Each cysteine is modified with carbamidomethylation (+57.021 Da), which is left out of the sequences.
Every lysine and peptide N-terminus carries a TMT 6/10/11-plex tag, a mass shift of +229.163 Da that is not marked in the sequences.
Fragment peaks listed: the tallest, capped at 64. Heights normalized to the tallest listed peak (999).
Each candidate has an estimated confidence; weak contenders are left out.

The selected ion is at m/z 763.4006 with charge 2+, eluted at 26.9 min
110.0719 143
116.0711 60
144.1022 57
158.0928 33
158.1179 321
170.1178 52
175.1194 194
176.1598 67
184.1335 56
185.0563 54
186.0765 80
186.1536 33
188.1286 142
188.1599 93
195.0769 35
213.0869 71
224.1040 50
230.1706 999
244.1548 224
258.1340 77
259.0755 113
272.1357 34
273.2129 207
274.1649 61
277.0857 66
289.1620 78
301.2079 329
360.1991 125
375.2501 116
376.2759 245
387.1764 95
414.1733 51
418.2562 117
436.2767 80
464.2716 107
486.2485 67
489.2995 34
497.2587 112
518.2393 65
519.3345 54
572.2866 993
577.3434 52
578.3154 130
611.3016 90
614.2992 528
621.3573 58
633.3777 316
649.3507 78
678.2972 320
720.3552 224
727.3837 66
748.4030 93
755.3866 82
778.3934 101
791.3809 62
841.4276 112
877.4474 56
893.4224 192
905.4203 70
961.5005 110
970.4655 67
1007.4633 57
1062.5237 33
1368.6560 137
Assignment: AYNAEDNE(+14.02)K, probability 90%
Mods: methylation on E8
Calculated mass: 1524.7826 Da
Matched intensity: 35%
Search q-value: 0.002
Source protein: CXXC motif containing zinc binding protein (Czib, Q8BHG2)
Protein positions: 85-93
Protein's organism: Mus musculus
Annotated peaks:
y1 376.28
y2 519.33
y3 633.38
y4 748.40
y5 877.45
y7 1062.52
b1 301.21
b2 464.27
b3 578.32
b4 649.35
b5 778.39
b6 893.42
b7 1007.46
a1 273.21
a2 436.28
a4 621.36
tag ion 230.17

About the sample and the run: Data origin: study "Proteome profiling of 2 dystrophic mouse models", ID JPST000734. Sample from Mus musculus. Experimental condition: strain: C57BL/6 background; material: tibialis anterior muscle; health: mixed: healthy and Duchenne muscular dystrophy models; time: 16 weeks of age; multiplexed genotypes: wild type, mdx, mdx52 (3 mice each); fraction: IEF fraction 43. The digest was prepared with trypsin. Precursors were fragmented using HCD; instrument: Q Exactive.